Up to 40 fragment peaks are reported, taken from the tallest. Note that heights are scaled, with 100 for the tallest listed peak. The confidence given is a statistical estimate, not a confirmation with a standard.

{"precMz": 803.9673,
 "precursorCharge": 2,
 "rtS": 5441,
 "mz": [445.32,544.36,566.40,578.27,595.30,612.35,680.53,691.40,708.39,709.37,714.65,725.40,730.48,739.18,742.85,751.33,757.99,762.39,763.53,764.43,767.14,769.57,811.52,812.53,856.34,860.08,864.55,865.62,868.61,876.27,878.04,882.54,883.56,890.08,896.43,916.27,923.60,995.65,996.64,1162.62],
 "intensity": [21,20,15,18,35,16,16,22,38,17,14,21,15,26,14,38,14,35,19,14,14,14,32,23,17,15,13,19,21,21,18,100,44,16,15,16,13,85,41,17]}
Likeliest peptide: GNVNNIIAPAVVKANL
Estimated probability: 0.90
Close rivals: none
PTMs: none
Formula: C71H123N21O21
Calculated monoisotopic mass: 1605.9202 Da
Precursor error: -0.1 ppm
Matched intensity: 51%
Protein: Enolase 1-1 (eno101, P40370)
Protein positions: 67-82
Species: Schizosaccharomyces pombe
Measured neutral mass: 1605.920 Da
Peptide ends: one end was not made by the enzyme
Stretches of unproven order: G1-I6, P9-V11, K13-L16
Annotation:
y(4): 445.32
y(5): 544.36
b(6)-17: 595.30
b(6): 612.35
b(7)-17: 708.39
b(7)-17 13C: 709.37
b(7): 725.40
y(8): 811.52
y(9)-18: 864.55
y(9): 882.54
y(9) 13C: 883.56
y(10): 995.65
y(10) 13C: 996.64
b(12): 1162.62

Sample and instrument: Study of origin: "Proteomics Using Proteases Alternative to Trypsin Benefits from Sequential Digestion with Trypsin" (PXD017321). Source species: Schizosaccharomyces pombe OY26. Sample conditions: strain: oy26; material: whole cell lysate; extract: in-gel digest with AspN. Digested with Asp-N. The spectra come from LTQ Orbitrap Elite, and fragmentation was by CID. Fragment m/z values are accurate only to about 0.5.